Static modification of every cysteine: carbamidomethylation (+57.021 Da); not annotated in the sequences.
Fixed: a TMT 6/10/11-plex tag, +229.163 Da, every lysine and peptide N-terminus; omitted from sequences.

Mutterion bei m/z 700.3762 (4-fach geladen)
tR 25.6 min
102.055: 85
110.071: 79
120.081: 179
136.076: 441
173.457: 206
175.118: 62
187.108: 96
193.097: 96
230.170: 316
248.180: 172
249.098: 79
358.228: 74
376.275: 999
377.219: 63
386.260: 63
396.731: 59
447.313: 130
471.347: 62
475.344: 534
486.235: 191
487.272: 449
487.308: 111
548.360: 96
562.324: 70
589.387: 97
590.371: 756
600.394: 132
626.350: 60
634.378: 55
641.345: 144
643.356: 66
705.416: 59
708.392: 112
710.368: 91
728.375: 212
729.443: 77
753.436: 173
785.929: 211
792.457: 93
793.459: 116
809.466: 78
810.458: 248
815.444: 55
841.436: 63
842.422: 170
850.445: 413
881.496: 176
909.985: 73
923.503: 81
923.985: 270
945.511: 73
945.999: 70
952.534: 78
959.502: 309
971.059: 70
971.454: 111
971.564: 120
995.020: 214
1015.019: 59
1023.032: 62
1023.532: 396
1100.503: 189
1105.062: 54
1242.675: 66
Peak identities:
m/z 376.275: y_1 +K
m/z 475.344: y_2 +V
m/z 590.371: y_3 +N[Deamidated]
m/z 753.436: y_4 +Y
m/z 377.219: y_4++
m/z 810.458: y_5 +G
m/z 881.496: y_6 +A
m/z 952.534: y_7 +A
m/z 793.459: y_10++ +KEF
m/z 358.228: b_1 +Q
m/z 487.272: b_2 +E
m/z 641.345: b_4 +PG
m/z 728.375: b_5 +S
m/z 842.422: b_6 +N
m/z 971.454: b_7 +E
m/z 1100.503: b_8 +E
m/z 785.929: b_10++ +IK
m/z 850.445: b_11++ +E
m/z 923.985: b_12++ +F
m/z 959.502: b_13++ +A
m/z 995.020: b_14++ +A
m/z 1023.532: b_15++ +G
m/z 1105.062: b_16++ +Y
m/z 710.368: b_5-H2O
m/z 841.436: b_11-H2O++
m/z 1015.019: b_15-NH3++
m/z 471.347: int IK
m/z 487.308: int KE
m/z 600.394: int EIK
m/z 634.378: int KEF
m/z 705.416: int KEFA
m/z 102.055: Imm-E
m/z 120.081: Imm-F
m/z 136.076: Imm-Y
m/z 230.170: intact tag
Assignment: QEPGSNEEIKEFAAGYN[Deamidated]VK (0.99)
Mods: deamidation on N17
Formula: C116[13C]12H199N26[15N]3O40
Error: +0.5 ppm
Explained intensity: 75%
Protein match: Phospholipid hydroperoxide glutathione peroxidase GPX4 (GPX4, P36969)
Residues: 108-126
Stretches of unproven order: P3-G4

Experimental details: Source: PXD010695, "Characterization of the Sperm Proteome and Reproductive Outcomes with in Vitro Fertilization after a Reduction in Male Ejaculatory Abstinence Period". The sample derives from Homo sapiens. Sample details: material: sperm from semen; clinical group: normal. Proteolysis: trypsin. MS2 spectra: HCD, acquired on Orbitrap Fusion.